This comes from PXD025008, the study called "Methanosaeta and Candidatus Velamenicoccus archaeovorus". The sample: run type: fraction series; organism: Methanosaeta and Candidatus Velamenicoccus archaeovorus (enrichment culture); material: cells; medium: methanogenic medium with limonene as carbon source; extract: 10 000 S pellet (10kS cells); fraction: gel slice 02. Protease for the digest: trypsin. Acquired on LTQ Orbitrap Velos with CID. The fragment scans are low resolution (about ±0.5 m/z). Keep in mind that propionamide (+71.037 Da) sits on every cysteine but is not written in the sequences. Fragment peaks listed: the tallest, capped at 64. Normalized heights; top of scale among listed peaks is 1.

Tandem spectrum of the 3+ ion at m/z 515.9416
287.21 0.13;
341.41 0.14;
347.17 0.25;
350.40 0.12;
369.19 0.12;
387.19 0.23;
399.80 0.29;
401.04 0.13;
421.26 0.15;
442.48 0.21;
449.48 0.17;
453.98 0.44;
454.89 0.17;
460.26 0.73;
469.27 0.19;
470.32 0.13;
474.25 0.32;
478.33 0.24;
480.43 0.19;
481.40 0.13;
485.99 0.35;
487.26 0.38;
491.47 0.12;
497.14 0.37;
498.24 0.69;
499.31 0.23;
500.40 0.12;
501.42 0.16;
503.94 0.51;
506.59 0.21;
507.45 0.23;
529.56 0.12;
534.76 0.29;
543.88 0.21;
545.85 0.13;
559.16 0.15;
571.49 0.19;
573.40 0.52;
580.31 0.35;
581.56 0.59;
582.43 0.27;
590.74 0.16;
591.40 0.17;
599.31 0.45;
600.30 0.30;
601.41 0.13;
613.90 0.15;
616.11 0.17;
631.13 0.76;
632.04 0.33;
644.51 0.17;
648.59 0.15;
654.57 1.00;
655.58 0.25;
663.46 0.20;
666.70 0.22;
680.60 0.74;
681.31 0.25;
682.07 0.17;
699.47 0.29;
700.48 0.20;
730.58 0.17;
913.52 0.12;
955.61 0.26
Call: ADTVVLDTSAIIDGR
Estimated probability: 0.99
Alternative assignments: none found
PTMs: none
Chemical formula: C65H112N18O25
Calculated monoisotopic mass: 1544.8046 Da
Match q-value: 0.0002
Measured neutral mass: 1544.803 Da
Annotation:
* 287.21 = y5(2+)
* 347.17 = y3
* 369.19 = b4-H2O
* 387.19 = b4
* 460.26 = y4
* 474.25 = y9(2+)
* 487.26 = b10(2+)
* 543.88 = b11(2+)
* 573.40 = y5
* 580.31 = y11(2+)
* 599.31 = b6
* 644.51 = y6
* 680.60 = y13(2+)